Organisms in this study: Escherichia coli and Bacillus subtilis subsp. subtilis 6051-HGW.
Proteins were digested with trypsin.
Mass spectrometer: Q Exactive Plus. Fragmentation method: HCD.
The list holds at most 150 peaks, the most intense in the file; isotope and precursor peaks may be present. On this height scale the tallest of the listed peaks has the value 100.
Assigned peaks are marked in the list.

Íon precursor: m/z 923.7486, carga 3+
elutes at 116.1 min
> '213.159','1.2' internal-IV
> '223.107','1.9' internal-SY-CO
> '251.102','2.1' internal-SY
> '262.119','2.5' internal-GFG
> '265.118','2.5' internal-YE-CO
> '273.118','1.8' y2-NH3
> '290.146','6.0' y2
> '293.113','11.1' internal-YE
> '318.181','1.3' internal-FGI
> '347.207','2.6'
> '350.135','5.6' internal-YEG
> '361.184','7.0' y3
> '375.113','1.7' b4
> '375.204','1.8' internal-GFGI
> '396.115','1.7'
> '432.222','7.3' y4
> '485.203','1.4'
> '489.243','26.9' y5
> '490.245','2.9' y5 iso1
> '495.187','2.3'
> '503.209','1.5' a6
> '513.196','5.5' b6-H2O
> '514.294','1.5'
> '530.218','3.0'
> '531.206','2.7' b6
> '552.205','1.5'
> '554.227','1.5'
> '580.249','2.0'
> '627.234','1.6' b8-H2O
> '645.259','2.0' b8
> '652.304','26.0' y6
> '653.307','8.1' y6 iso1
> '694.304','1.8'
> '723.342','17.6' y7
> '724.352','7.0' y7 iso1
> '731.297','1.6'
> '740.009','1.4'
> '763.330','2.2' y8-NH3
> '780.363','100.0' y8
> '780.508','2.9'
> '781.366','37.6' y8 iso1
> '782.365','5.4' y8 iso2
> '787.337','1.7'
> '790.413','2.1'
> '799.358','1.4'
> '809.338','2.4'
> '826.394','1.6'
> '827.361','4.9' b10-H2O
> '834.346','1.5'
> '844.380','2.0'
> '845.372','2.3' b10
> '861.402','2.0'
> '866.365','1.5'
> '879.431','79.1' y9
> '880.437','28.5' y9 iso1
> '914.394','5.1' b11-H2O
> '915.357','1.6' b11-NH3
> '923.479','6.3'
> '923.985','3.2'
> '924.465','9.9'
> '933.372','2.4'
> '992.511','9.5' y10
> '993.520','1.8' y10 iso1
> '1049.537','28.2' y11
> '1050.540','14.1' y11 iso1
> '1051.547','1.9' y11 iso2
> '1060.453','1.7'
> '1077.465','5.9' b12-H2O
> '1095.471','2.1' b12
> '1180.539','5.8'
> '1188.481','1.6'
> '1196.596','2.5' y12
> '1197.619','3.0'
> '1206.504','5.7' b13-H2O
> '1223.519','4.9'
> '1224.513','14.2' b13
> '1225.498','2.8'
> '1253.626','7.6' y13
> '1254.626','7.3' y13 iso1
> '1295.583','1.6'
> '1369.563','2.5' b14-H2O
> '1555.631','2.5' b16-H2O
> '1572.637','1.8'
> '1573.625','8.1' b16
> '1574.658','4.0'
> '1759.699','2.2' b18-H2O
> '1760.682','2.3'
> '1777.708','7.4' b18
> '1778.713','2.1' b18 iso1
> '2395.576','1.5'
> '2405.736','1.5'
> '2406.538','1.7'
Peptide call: SN(deam)GDGVGGSISYEYEGFGIVGAYGAADR, probability 0.95
Modifications: deamidation on N2
Theoretical neutral mass: 2768.2202 Da
Error: +1.4 ppm
Bonds covered: 18 of 27
Protein: Outer membrane porin F (ompF, P02931)
Residues: 191-218
Species: Escherichia coli
Measured neutral mass: 2768.224 Da
Residues the ladder does not order: S1-D4, G5-V6, S9-I10, S11-Y12, Y14-E15, D27-R28